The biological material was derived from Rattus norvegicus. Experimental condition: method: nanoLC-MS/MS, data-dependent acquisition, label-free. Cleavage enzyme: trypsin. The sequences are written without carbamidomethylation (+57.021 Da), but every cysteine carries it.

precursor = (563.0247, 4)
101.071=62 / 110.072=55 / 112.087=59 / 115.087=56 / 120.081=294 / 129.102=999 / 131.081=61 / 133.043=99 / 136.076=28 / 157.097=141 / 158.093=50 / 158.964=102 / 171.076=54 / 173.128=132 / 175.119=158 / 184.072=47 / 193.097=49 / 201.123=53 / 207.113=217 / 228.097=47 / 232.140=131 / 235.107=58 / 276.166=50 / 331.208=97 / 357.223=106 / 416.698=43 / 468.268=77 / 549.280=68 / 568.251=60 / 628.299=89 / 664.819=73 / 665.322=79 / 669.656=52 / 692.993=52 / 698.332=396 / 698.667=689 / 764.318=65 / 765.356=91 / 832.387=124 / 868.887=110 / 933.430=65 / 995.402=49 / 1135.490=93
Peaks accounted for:
mz,ion
175.119,y1 +R
276.166,y2 +T
549.280,y4 +CI
765.356,y6 +SE
995.402,y8 +DD
868.887,y15^2+
698.332,y18^3+ +SLR
157.097,b2 +GV
158.093,y1-NH3
129.102,a2
357.223,int SLR
112.087,R-NH3 immonium
133.043,C(cam) immonium
698.667,y18^3+ isotope
Assignment: GVSLRPIGASCRDDSECITR (0.90)
Chemical formula: C89H153N31O33S2
Calculated mass: 2248.0688 Da
Precursor error: +0.4 ppm
Matched intensity: 56%
Species: Rattus norvegicus